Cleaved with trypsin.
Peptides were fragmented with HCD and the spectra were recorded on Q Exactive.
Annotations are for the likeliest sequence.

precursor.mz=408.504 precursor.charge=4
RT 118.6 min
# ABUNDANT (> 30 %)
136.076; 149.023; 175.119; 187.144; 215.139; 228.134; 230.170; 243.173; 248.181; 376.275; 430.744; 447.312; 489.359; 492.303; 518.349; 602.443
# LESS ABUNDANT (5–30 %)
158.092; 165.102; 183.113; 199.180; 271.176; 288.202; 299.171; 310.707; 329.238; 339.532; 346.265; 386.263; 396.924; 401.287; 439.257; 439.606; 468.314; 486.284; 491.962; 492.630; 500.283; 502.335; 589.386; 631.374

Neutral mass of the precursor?
The calculation (m/z − 1.00728) × 4 returns 1629.987 Da.

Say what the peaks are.
230.170 = whole tag, 175.119 = y1, 492.303 = y8++, 430.744 = b5++, 136.076 = imm. Y, 243.173 = b2++, 502.335 = y4, 468.314 = b2-NH3, 500.283 = b6-NH3++, 386.263 = y6++, 329.238 = b1, 288.202 = y2, 401.287 = y3, 339.532 = b6+++, 271.176 = y2-NH3, 158.092 = y1-NH3, 631.374 = b3-NH3

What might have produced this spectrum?
(+229.16)-VRYPDRITLIR (prob. 0.99)

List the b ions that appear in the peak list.
b1, b2, b5 and b6.